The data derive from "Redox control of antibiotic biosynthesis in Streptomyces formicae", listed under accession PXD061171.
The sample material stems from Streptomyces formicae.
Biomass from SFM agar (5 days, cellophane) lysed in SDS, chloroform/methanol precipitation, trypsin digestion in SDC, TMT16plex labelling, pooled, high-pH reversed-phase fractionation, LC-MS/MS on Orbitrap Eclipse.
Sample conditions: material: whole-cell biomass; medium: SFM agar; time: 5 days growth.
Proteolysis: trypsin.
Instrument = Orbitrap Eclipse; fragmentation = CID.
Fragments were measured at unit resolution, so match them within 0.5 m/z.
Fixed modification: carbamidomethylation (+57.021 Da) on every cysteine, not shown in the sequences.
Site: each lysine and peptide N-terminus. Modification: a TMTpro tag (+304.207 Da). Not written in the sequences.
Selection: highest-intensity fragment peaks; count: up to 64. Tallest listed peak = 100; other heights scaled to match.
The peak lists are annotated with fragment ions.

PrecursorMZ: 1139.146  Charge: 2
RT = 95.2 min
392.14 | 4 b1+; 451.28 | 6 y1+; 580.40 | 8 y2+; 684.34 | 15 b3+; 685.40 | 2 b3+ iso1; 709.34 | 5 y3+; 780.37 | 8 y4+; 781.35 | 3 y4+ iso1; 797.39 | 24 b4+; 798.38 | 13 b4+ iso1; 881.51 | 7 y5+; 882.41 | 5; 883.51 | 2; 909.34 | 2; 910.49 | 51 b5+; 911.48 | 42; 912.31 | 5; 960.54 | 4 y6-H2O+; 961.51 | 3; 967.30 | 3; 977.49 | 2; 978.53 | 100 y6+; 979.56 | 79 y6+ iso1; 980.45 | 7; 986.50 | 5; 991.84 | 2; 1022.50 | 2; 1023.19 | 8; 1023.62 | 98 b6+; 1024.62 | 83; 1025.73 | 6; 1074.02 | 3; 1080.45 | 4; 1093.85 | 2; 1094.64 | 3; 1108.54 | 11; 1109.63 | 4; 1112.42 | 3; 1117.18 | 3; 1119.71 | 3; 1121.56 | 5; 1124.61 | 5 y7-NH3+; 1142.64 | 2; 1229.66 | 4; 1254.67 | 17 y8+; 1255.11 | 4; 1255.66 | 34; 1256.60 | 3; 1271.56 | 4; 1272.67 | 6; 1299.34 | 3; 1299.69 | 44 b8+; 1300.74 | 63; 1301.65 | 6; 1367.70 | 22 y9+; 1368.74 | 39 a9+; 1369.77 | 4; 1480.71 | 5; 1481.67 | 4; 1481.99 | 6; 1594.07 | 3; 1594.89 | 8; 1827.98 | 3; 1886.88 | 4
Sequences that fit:
- SYELILLYPTAEEK 99%
Elemental formula: C94[13C]14H171N17[15N]4O31
Share of listed intensity explained: 59%
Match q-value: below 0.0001
From protein: Lipoprotein, putative (KY5_1926, A0A291Q681)
Protein positions: 116-129